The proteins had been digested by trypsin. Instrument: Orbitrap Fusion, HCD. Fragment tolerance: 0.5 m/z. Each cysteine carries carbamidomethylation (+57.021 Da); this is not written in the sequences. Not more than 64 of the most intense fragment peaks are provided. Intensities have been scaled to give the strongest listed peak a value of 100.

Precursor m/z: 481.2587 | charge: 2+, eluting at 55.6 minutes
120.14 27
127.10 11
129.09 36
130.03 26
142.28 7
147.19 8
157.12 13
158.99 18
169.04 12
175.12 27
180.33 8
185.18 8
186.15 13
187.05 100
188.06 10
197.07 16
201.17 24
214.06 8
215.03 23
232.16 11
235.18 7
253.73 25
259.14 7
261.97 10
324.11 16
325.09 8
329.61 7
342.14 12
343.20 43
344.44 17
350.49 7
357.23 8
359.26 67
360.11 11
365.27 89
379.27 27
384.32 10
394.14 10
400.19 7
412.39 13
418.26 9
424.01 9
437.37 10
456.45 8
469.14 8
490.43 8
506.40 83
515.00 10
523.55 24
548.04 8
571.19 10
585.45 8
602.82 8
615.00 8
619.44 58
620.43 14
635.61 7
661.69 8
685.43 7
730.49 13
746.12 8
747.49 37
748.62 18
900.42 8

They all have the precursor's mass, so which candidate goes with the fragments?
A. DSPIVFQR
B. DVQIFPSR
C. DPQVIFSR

(B)
Matched fragment ions of the b and y series: 2 for A, 12 for B and 3 for C.

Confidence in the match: confident, 99%
Matched peaks: 120.14 imm. F; 157.12 y(1)-H2O; 175.12 y(1); 187.05 a(2); 197.07 b(2)-H2O; 215.03 b(2); 253.73 y(4)²⁺; 343.20 b(3); 359.26 y(3); 360.11 y(3) 13C; 365.27 y(6)-H2O²⁺; 424.01 y(7)²⁺; 506.40 y(4); 585.45 b(5)-H2O; 619.44 y(5); 620.43 y(5) 13C; 747.49 y(6); 748.62 y(6) 13C